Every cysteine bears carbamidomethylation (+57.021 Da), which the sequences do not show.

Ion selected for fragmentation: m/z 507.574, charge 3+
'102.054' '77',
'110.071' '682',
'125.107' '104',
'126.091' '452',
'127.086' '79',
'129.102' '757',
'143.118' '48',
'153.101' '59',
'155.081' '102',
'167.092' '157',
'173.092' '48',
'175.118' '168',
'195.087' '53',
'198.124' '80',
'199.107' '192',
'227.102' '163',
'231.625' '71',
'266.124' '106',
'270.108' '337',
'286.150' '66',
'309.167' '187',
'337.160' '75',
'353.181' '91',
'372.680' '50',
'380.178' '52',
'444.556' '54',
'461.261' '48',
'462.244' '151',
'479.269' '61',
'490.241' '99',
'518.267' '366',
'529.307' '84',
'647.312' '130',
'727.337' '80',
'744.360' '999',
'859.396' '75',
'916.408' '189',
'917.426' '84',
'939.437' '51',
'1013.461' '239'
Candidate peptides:
* (+43.01)-KAAGHPGDPESQQR 90%
Modified residues: carbamylation on the N-terminus | Calculated monoisotopic mass: 1519.7128 Da | Intensity explained: 63% | Neutral mass: 1519.700 Da
Peak assignments:
imm. E	102.054
imm. H	110.071
int PG-CO	127.086
int PG	155.081
int GH-CO	167.092
y(1)	175.118
int GH	195.087
int PE-CO	199.107
int PE	227.102
int AGH	266.124
int PGD	270.108
y(2)-NH3	286.150
int AAGH	337.160
y(6)(2+)	372.680
b(8)-H2O(2+)	380.178
y(4)	518.267
y(5)	647.312
y(6)-NH3	727.337
y(6)	744.360
y(8)	916.408
y(9)	1013.461

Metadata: The origin of the sample is Homo sapiens. Digestion of the proteins employed trypsin. Fragment ions were generated by HCD.